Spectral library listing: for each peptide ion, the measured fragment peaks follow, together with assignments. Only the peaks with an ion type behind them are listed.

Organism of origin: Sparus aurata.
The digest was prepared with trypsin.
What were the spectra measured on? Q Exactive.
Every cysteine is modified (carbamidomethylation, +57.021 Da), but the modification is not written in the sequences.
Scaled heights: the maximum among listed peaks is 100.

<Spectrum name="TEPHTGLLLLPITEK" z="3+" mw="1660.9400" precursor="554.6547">
<mz>129.102 130.086 147.112 183.149 199.180 203.102 211.143 227.175 231.097 235.118 276.154 294.172 312.191 377.201 441.233 490.286 506.271 569.328 587.338 619.354 623.276 700.421 718.349 736.360 813.504 831.433 849.444 944.517 962.527</mz>
<intensity>12.1 9.0 17.2 16.1 17.6 23.6 14.4 7.9 14.8 22.6 6.7 23.6 10.8 38.9 10.4 10.6 11.0 6.1 100.0 10.6 6.0 22.0 8.7 23.3 11.3 9.3 42.2 6.2 25.1</intensity>
<ann>"y1-H2O" "y1-NH3" "y1" "int LP-CO" "int LL-CO" "a2" "int LP" "int LL" "b2" "int PH" "y2" "y5++" "int PIT" "y3" "int PITE" "y4" "int PHTGL" "y5-H2O" "y5" "int PHTGLL" "b6" "y6" "b7-H2O" "b7" "y7" "b8-H2O" "b8" "b9-H2O" "b9"</ann>
</Spectrum>
Reliability: almost certain